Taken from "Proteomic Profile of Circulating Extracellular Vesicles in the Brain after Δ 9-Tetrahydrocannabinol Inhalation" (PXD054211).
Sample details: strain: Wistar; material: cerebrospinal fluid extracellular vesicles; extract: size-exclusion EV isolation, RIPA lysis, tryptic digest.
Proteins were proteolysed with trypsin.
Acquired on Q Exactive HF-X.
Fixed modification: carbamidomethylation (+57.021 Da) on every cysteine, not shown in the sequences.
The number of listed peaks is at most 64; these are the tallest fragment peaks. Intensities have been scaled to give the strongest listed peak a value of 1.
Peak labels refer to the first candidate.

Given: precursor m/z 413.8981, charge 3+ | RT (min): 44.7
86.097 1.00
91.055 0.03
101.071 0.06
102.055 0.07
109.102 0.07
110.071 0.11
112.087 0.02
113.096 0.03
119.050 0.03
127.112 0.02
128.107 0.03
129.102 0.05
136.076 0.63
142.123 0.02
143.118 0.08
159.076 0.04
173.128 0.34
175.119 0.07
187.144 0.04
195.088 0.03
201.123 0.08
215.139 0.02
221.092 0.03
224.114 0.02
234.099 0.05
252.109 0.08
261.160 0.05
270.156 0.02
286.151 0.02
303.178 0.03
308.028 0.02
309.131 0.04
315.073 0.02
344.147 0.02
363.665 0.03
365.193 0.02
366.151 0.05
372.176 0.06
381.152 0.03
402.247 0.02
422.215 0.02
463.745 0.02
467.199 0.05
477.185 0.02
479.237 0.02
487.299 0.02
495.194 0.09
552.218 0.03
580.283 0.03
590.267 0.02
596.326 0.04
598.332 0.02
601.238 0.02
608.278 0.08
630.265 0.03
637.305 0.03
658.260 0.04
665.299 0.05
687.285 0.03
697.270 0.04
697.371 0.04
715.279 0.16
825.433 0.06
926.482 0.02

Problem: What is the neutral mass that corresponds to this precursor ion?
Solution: M = (m/z − 1.00728) × 3 = 1238.672 Da.

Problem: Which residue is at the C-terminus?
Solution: R (arginine).

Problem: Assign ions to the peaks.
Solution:
86.097	imm(L/I)
173.128	a2+
110.071	imm(H)
201.123	b2+
175.119	y1+
825.433	y8+
187.144	internal LT-CO
596.326	y5+
159.076	internal TG
697.371	y6+
195.088	internal GH
215.139	internal LT
270.156	y4++
112.087	imm(R-NH3)
463.745	y9++
926.482	y9+
422.215	internal GHLN
402.247	y3+
365.193	internal HLN

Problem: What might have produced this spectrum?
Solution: {"TVLTGATGHLNR": "99%"}

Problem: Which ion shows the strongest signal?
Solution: m/z 86.097: imm(L/I), the immonium ion of leucine or isoleucine.

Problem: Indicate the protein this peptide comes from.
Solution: Complement C3 (C3, P01026), residues 75 to 86.

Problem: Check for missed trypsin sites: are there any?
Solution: There are none.

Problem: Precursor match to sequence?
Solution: The error is -0.5 ppm, given a calculated m/z of 413.8983.